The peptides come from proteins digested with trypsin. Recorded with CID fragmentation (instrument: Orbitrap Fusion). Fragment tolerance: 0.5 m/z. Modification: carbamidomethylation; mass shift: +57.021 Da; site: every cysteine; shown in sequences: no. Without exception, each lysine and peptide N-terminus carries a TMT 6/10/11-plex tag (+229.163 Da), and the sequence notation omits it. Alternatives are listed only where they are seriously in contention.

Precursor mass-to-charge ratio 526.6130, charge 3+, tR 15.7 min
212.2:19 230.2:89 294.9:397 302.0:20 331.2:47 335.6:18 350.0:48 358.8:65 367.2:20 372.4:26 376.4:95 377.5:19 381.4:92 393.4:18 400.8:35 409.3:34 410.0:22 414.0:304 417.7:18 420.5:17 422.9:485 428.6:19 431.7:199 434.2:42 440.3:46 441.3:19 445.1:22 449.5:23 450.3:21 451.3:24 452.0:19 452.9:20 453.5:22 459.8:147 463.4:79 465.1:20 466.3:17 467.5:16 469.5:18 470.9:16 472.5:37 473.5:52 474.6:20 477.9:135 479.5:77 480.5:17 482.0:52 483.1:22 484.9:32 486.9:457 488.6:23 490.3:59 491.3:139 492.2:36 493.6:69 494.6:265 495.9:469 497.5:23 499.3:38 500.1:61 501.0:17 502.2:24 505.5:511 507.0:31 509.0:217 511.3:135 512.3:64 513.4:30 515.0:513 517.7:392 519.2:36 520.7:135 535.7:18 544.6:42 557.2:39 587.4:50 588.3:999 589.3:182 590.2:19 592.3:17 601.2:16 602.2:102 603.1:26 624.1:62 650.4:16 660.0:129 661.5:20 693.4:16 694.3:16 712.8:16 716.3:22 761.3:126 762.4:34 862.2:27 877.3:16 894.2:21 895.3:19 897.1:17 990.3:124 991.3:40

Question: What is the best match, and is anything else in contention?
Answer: GM(ox)PETTQPDK [high, 98%]

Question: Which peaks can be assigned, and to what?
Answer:
y3 2+ 294.9
y1 376.4
y1 isotope 377.5
b5 2+ 381.4
y5 2+ 409.3
b6-H2O 2+ 422.9
b6 2+ 431.7
b2 434.2
y6 2+ 459.8
b7-H2O 2+ 486.9
y2 491.3
y2 isotope 492.2
b7 2+ 495.9
precursor-H2O 3+ 520.7
y3 588.3
y3 isotope 589.3
b9 2+ 602.2
y4 716.3
b5 761.3
b5 isotope 762.4
b7 990.3
b7 isotope 991.3